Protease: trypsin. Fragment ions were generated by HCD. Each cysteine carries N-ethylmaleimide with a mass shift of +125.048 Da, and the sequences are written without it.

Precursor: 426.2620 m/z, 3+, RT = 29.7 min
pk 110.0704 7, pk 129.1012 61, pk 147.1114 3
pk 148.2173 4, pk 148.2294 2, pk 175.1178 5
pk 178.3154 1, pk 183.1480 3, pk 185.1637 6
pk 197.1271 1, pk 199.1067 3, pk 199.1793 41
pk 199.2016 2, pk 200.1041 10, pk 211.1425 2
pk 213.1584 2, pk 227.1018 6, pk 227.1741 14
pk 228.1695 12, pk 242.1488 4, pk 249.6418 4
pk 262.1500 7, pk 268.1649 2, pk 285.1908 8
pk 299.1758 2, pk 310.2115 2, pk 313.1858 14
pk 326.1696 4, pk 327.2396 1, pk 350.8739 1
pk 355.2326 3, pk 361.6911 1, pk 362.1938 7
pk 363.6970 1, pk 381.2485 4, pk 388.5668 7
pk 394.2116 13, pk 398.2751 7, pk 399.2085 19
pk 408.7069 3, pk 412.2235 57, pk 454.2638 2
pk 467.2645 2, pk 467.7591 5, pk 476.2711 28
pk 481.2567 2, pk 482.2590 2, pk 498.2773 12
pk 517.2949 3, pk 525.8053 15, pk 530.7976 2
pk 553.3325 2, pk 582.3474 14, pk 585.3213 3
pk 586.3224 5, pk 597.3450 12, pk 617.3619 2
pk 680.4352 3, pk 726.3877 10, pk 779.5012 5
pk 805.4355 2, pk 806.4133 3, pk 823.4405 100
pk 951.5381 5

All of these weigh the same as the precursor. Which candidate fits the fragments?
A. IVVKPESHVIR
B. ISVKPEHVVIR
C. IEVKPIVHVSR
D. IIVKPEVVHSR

Answer D: IIVKPEVVHSR. b and y ions matched to peaks: 3 for A, 2 for B, 9 for C and 18 for D.

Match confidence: 99%
Interpreted peaks: 110.0704 H immonium | 175.1178 y1 | 185.1637 internal IV-CO | 199.1067 internal PE-CO | 199.1793 a2 | 213.1584 internal IV | 227.1018 internal PE | 227.1741 b2 | 228.1695 internal VK | 249.6418 y4 2+ | 262.1500 y2 | 299.1758 y5 2+ | 326.1696 internal PEV | 350.8739 y9 3+ | 363.6970 y6 2+ | 381.2485 b7-H2O 2+ | 388.5668 y10 3+ | 399.2085 y3 | 412.2235 y7 2+ | 454.2638 internal VKPE | 467.2645 y8-H2O 2+ | 467.7591 y8-NH3 2+ | 476.2711 y8 2+ | 498.2773 y4 | 517.2949 y9-NH3 2+ | 525.8053 y9 2+ | 582.3474 y10 2+ | 597.3450 y5 | 680.4352 b6 | 726.3877 y6 | 779.5012 b7 | 805.4355 y7-H2O | 806.4133 y7-NH3 | 823.4405 y7 | 951.5381 y8